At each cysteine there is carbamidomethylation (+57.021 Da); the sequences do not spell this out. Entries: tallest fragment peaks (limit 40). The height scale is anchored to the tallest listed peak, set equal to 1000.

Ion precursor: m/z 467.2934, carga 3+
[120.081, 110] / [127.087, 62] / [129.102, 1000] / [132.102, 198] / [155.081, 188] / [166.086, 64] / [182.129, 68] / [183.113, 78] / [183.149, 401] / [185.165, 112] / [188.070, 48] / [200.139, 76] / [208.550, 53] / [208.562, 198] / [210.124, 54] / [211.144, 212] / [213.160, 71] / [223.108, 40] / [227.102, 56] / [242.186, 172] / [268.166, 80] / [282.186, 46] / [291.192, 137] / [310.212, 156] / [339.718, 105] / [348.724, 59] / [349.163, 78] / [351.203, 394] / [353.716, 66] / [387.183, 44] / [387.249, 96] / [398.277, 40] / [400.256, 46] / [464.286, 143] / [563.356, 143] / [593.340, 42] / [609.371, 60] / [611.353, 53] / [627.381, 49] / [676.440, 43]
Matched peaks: 166.086 y1, 223.108 y2, 351.203 y3, 464.286 y4, 563.356 y5, 676.440 y6, 387.249 y7 2+, 627.381 b6, 210.124 b2-H2O, 609.371 b6-H2O, 353.716 b7-H2O 2+, 200.139 a2, 310.212 internal PIV, 398.277 internal VIKG, 400.256 internal KASL, 120.081 imm. F
Likeliest peptide: QVKASLPIVIKGF (very high)
PTMs: none
Molecular formula: C67H114N16O16
Error: -1.1 ppm
Share of listed intensity explained: 31%
Backbone bonds with an ion: 7 of 12
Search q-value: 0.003
Observed mass: 1398.858 Da
Residues the ladder does not order: Q1-L6

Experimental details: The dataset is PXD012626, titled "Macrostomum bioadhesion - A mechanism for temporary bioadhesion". Origin (species): Macrostomum lignano. Footprint, tail tissue or PNA pull-down proteins reduced (DTT), alkylated (iodoacetamide), digested with trypsin, chymotrypsin, V8, LysC or LysN, ZipTip C18 cleanup; nano-HPLC C18 column coupled to Q Exactive. Recorded for this sample: strain: DV1; material: adhesive footprints. The proteins had been digested by chymotrypsin. Instrument and fragmentation method: Q Exactive, HCD.